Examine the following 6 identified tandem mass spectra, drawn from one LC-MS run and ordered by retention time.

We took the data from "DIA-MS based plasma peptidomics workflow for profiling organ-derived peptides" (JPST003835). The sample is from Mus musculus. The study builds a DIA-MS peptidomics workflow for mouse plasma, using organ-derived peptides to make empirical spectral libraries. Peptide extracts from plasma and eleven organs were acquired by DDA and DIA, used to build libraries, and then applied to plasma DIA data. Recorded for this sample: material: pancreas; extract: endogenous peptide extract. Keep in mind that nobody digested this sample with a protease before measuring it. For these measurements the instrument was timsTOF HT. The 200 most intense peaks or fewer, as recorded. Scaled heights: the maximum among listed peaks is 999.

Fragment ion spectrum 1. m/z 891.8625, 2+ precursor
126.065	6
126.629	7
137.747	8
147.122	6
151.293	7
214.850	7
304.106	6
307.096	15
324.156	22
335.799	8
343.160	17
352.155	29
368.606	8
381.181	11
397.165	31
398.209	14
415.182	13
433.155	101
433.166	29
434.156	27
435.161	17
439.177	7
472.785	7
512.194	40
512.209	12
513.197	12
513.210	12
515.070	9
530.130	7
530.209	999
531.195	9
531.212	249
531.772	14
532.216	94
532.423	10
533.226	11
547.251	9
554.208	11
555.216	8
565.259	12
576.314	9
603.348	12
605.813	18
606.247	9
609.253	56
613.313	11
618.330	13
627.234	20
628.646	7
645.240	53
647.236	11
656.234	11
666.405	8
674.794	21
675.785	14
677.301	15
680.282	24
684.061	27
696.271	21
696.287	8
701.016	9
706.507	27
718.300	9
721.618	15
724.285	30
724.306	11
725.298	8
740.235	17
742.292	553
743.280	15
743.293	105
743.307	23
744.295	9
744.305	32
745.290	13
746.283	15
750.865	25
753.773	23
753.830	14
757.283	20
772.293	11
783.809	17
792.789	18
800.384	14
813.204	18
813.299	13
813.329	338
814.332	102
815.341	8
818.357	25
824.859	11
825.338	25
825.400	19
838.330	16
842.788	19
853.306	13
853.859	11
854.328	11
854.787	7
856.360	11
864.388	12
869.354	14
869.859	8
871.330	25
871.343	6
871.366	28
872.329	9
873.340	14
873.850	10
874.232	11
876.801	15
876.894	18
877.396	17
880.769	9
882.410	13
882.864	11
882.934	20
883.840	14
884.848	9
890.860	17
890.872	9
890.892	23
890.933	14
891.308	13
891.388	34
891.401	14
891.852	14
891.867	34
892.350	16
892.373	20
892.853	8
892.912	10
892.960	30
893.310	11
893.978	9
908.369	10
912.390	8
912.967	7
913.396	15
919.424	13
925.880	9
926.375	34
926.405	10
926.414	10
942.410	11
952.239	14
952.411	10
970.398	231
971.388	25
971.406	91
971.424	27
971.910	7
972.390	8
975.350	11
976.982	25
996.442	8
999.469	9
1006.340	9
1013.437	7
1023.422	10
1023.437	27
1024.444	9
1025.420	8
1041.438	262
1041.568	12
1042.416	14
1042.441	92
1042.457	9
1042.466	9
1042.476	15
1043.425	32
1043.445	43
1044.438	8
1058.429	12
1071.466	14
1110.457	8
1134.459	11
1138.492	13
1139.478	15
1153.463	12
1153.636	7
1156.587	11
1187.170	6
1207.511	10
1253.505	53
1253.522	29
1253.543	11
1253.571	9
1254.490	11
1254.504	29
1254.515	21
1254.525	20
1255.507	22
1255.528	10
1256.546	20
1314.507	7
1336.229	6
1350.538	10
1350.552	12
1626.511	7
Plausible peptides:
1. TPPEDDSEVAPDPPSDD [0.90]
Precursor mass error: -0.6 ppm
Observed mass: 1781.710 Da
Peak labels:
int(PPE)	324.156
y(4)	433.155
y(4) iso1	434.156
y(4) iso2	435.161
y(5)-H2O	512.194
y(5)-H2O iso1	513.197
y(5)	530.209
y(5) iso1	531.212
y(5) iso2	532.216
int(PPEDD)	554.208
int(PPEDD) iso1	555.216
int(PDPPSD)	609.253
y(6)-H2O	627.234
y(6)	645.240
b(7)-H2O	724.285
b(7)	742.292
b(7) iso1	743.293
b(7) iso2	744.295
y(8)	813.329
y(8) iso1	814.332
y(8) iso2	815.341
b(8)-H2O	853.306
b(8)	871.330
b(8) iso1	872.329
prec-H2O^2	882.864
prec^2	891.867
prec^2 iso1	892.373
y(9)	912.390
a(9)	942.410
b(9)	970.398
b(9) iso1	971.406
a(10)	1013.437
b(10)-H2O	1023.437
b(10)-H2O iso1	1024.444
b(10)	1041.438
b(10) iso1	1042.441
y(11)-H2O	1110.457
b(11)	1138.492
b(12)	1253.522
b(13)	1350.552

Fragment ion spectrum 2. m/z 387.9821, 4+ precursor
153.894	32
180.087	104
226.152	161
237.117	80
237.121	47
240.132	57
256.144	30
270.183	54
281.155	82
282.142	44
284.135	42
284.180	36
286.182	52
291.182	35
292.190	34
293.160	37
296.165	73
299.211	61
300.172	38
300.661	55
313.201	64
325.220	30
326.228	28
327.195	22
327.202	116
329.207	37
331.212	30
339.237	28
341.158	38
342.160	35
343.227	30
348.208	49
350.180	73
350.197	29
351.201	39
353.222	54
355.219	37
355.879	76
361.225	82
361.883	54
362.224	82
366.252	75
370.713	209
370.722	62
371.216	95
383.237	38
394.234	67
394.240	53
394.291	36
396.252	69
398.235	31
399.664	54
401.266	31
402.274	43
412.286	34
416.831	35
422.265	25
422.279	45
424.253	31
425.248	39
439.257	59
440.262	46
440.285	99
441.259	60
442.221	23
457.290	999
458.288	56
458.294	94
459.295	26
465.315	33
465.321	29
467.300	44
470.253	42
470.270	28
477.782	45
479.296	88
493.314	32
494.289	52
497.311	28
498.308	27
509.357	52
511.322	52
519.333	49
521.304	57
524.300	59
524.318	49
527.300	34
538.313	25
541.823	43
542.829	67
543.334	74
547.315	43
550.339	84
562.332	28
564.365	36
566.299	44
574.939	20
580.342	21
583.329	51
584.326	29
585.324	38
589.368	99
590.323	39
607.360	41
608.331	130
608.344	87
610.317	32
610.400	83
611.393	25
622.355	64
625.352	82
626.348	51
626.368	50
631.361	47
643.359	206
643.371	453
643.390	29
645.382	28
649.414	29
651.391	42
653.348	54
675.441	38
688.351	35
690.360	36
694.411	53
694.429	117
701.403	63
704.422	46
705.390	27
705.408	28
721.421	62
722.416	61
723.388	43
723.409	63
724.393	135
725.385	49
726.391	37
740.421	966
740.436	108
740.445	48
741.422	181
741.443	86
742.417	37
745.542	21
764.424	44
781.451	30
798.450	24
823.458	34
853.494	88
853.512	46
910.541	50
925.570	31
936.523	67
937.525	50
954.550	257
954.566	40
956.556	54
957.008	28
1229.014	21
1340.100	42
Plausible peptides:
1. AQVAPKTLPWGPKR [0.90]
Precursor mass error: +3.6 ppm
Observed mass: 1547.899 Da
Peak labels:
b(3)-NH3	282.142
y(2)-NH3	286.182
int(PKT)	327.202
y(6)^2	370.713
y(6)^2 iso1	371.216
y(3)-NH3	383.237
int(PKTL)	440.285
y(4)	457.290
y(4) iso1	458.294
y(4) iso2	459.295
y(8)^2	477.782
y(9)^2	541.823
y(5)	643.371
y(6)-NH3	723.388
y(6)	740.421
y(6) iso1	741.422
y(7)	853.512
y(8)	954.550

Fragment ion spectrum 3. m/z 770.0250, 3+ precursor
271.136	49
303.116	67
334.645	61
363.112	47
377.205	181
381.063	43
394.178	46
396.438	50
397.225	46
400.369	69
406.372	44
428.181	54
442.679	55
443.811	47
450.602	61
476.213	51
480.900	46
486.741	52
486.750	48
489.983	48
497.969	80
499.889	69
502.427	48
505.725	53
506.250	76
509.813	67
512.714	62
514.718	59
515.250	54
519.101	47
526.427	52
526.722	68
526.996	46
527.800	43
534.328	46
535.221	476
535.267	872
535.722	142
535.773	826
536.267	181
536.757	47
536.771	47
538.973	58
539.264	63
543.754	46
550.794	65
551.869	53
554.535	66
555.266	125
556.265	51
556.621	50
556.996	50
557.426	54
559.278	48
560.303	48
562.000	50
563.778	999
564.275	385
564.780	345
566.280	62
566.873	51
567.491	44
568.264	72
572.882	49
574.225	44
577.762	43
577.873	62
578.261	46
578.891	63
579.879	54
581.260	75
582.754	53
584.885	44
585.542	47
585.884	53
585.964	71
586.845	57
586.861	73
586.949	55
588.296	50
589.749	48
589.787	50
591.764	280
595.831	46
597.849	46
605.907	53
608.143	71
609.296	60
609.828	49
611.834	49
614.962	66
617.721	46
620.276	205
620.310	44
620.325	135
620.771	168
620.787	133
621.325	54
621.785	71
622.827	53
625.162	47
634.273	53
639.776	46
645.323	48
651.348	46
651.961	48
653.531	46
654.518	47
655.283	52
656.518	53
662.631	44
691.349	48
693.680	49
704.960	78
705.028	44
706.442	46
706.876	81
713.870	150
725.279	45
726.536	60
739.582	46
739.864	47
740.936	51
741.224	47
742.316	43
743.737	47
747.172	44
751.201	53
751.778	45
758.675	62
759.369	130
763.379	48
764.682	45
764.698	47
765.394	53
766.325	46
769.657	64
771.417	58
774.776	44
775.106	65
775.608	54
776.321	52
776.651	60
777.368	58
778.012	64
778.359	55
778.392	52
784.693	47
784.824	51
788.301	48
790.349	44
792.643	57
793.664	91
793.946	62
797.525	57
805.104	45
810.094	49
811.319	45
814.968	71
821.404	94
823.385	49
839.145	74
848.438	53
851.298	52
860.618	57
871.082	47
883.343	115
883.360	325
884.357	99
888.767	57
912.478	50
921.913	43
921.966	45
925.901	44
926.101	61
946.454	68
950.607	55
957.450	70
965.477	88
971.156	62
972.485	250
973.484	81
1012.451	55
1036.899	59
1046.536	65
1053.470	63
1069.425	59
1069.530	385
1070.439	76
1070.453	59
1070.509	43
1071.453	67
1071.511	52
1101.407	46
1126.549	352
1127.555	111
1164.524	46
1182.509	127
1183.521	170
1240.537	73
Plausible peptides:
1. [Gln->pyro-Glu]-QNGKDQNDWIGPPNNNGVTKE [0.90]
Precursor mass error: +0.7 ppm
Observed mass: 2307.053 Da
Peak labels:
y(3)	377.205
b(4)-NH3	394.178
y(9)^2	486.741
b(9)^2	535.221
y(10)^2	535.267
b(9)^2 iso1	535.722
y(10)^2 iso1	535.773
y(11)-NH3^2	555.266
y(11)^2	563.778
y(11)^2 iso1	564.275
y(11)^2 iso2	564.780
b(10)-H2O^2	582.754
b(10)^2	591.764
b(11)^2	620.276
y(12)^2	620.325
b(8)	883.360
b(8) iso1	884.357
y(9)	972.485
y(9) iso1	973.484
b(9)	1069.425
y(10)	1069.530
y(11)	1126.549
y(11) iso1	1127.555
b(10)-H2O	1164.524
b(10)	1182.509
b(10) iso1	1183.521

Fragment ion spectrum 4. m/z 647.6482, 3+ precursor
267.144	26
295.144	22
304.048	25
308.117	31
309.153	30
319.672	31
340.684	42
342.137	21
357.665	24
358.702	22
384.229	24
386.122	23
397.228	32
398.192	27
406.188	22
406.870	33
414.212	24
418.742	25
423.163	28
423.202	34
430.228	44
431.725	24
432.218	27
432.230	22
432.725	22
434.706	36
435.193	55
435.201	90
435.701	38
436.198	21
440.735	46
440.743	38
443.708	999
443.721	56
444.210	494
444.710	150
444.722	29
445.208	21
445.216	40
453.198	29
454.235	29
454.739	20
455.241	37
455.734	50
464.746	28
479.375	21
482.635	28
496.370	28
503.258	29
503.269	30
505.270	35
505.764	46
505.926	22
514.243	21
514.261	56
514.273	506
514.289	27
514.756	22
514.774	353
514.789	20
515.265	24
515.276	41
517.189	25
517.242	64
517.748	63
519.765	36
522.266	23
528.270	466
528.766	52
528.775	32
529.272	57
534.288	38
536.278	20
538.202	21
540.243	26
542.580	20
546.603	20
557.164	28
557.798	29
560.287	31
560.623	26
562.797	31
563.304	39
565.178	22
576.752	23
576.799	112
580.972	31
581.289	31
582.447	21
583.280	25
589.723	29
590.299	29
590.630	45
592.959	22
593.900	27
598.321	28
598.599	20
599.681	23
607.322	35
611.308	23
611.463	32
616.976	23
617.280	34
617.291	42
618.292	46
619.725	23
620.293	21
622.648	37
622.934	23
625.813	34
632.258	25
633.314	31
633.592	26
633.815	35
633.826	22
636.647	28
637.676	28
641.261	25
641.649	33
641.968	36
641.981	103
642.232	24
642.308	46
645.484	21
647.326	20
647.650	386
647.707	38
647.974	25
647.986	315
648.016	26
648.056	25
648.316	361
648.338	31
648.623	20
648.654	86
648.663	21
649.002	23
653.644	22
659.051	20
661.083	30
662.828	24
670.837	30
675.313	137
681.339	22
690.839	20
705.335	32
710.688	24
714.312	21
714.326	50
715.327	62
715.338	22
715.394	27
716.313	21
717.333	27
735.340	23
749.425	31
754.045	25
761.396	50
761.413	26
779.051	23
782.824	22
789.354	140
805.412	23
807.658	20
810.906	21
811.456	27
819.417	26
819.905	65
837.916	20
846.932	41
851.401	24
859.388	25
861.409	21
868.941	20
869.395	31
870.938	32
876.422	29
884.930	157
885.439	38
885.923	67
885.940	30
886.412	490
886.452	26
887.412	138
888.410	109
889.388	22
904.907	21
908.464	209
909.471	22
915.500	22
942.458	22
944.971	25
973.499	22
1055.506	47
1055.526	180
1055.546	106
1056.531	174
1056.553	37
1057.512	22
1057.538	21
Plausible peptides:
1. [Gln->pyro-Glu]-QKVGHLDFFPNGGKEMPG [0.99]
Precursor mass error: -1.2 ppm
Observed mass: 1939.923 Da
Peak labels:
b(5)^2	267.144
int(FF)	295.144
int(GHLD)	423.202
y(9)-H2O^2	434.706
y(9)-NH3^2	435.193
y(9)^2	443.708
y(9)^2 iso1	444.210
y(9)^2 iso2	444.710
y(9)^2 iso3	445.208
y(10)^2	517.242
y(10)^2 iso1	517.748
b(9)-NH3^2	519.765
b(9)^2	528.270
b(9)^2 iso1	528.775
b(10)^2	576.799
int(PNGGKE)	583.280
y(6)	618.292
b(11)^2	633.815
prec-H2O^3	641.649
prec-NH3^3	641.968
prec^3	647.650
prec^3 iso1	647.986
prec^3 iso2	648.316
prec^3 iso3	648.654
y(7)	675.313
b(13)^2	690.839
b(7)	761.396
y(8)	789.354
b(15)-NH3^2	810.906
b(15)^2	819.417
y(16)^2	851.401
y(9)-NH3	869.395
b(16)-NH3^2	876.422
b(16)^2	884.930
b(16)^2 iso1	885.439
b(16)^2 iso2	885.940
y(9)	886.412
y(9) iso1	887.412
y(9) iso2	888.410
b(8)	908.464
b(8) iso1	909.471
b(9)	1055.526
b(9) iso1	1056.531
b(9) iso2	1057.538

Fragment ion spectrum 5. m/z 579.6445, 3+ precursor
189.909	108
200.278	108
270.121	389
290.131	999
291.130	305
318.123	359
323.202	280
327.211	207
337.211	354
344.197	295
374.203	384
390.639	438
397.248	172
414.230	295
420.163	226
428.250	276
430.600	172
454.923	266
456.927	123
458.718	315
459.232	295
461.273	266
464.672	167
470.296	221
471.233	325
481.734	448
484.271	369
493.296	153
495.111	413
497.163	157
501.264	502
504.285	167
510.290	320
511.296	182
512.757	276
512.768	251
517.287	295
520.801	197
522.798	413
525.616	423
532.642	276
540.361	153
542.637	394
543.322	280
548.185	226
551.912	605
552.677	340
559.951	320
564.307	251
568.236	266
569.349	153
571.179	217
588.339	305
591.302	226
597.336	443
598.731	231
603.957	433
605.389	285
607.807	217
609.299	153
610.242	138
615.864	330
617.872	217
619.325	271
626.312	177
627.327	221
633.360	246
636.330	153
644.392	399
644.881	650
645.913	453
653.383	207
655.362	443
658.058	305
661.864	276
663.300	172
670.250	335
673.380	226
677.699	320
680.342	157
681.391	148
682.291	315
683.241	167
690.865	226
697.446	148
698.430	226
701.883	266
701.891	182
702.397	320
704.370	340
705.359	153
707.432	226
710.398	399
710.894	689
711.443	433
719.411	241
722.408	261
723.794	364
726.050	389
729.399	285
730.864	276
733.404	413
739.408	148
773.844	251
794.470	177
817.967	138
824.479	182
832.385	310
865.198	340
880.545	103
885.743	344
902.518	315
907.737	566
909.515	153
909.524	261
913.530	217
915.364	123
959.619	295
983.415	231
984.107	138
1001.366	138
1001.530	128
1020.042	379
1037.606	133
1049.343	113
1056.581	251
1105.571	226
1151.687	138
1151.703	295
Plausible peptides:
1. MWPGDIKAVLDKLHN [0.90]
Precursor mass error: +2.1 ppm
Observed mass: 1735.912 Da
Peak labels:
y(2)	270.121
a(2)	290.131
b(2)	318.123
y(5)-NH3	609.299
y(5)	626.312
y(11)^2	633.360
y(12)^2	661.864
b(6)-H2O	682.291
y(13)-NH3^2	701.891
y(13)^2	710.398
y(13)^2 iso1	710.894
y(6)	739.408
y(8)	909.524
y(9)	1037.606

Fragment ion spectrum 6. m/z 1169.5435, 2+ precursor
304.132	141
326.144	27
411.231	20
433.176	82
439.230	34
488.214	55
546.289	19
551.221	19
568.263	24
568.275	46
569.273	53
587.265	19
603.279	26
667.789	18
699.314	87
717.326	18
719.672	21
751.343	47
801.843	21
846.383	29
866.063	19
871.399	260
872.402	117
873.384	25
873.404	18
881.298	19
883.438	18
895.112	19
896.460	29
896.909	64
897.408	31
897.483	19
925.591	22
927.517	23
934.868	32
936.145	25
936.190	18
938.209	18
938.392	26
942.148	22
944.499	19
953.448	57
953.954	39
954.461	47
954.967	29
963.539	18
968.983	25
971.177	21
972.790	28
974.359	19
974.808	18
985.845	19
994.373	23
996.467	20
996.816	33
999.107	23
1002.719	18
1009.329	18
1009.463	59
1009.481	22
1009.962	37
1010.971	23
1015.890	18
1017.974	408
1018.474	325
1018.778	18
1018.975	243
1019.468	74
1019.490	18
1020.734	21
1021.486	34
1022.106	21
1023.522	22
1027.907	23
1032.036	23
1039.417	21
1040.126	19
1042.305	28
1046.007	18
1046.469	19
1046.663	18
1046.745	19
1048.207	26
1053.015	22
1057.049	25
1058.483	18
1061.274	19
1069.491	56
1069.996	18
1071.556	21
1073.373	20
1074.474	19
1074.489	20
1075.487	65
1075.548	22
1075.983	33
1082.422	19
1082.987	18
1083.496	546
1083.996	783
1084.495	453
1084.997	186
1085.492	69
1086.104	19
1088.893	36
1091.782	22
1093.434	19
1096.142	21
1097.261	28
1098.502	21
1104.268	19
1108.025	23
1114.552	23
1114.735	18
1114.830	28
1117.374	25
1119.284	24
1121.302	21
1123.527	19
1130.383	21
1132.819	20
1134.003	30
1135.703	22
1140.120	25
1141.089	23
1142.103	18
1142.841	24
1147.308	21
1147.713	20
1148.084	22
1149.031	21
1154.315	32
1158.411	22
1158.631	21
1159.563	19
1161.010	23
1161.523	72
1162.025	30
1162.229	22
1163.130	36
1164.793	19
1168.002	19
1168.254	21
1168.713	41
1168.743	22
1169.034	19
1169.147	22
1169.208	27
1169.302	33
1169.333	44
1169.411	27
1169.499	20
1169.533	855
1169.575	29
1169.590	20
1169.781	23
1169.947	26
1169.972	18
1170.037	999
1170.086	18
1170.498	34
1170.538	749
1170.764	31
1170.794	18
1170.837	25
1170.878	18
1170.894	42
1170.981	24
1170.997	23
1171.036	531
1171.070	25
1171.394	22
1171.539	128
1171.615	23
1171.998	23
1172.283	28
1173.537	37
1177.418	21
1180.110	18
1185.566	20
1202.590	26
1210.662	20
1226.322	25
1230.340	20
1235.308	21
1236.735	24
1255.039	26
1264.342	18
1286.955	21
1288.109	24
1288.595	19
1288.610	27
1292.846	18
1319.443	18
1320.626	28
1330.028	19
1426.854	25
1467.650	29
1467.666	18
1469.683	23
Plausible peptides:
1. FGMSQTVGHLDFFPNGGIEMPG [0.90]
Precursor mass error: +7.1 ppm
Observed mass: 2337.072 Da
Peak labels:
y(3)	304.132
int(PNGG)	326.144
y(4)	433.176
int(PNGGI)	439.230
int(PNGGIE)	568.275
b(11)^2	587.265
y(6)	603.279
b(7)	751.343
y(9)	871.399
y(9) iso1	872.402
y(9) iso2	873.404
b(17)^2	896.909
b(17)^2 iso1	897.408
b(18)^2	953.448
b(18)^2 iso1	953.954
b(18)^2 iso2	954.461
b(18)^2 iso3	954.967
b(19)-NH3^2	1009.463
b(19)-NH3^2 iso1	1009.962
b(19)^2	1017.974
b(19)^2 iso1	1018.474
b(19)^2 iso2	1018.975
b(19)^2 iso3	1019.468
y(20)-H2O^2	1058.483
b(20)-H2O^2	1074.489
b(20)^2	1083.496
b(20)^2 iso1	1083.996
b(20)^2 iso2	1084.495
b(20)^2 iso3	1084.997
prec-NH3^2	1161.010
prec^2	1169.533
b(11)	1173.537
b(13)	1467.666